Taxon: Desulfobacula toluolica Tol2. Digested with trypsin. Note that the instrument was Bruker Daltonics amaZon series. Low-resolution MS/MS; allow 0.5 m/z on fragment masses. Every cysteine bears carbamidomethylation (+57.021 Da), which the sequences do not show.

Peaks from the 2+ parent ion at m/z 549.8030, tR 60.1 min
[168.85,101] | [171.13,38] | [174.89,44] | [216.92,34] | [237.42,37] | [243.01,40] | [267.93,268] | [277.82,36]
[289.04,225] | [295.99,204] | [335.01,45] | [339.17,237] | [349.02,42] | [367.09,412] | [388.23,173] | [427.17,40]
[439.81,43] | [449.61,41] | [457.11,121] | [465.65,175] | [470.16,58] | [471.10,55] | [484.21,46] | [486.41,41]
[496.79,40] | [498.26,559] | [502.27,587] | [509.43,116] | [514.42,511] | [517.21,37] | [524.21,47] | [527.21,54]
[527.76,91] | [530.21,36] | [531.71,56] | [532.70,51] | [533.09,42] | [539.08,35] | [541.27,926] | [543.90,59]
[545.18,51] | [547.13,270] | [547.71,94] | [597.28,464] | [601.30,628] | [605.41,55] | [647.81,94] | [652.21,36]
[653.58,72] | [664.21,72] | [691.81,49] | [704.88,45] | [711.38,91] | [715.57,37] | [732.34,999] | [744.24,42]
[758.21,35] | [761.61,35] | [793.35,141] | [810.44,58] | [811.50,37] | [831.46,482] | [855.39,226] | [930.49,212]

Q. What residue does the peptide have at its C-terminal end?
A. Arginine, symbol R.

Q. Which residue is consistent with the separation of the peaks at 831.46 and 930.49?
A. The observed gap, 99.03, agrees with the residue mass of valine (V), 99.07.

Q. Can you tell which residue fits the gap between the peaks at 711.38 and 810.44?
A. Gap 99.06: valine (V), residue mass 99.07.

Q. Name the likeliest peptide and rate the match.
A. APVVMVNVNR, 99%

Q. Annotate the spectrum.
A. 732.34 y6 | 601.30 y5 | 502.27 y4 | 498.26 b5 | 514.42 y9(2+) | 831.46 y7 | 597.28 b6 | 367.09 b4 or y6(2+) | 339.17 a4 | 289.04 y2 | 930.49 y8 | 465.65 y8(2+) | 388.23 y3 | 793.35 b8-NH3 | 711.38 b7 | 810.44 b8 | 484.21 y4-H2O | 811.50 b8+i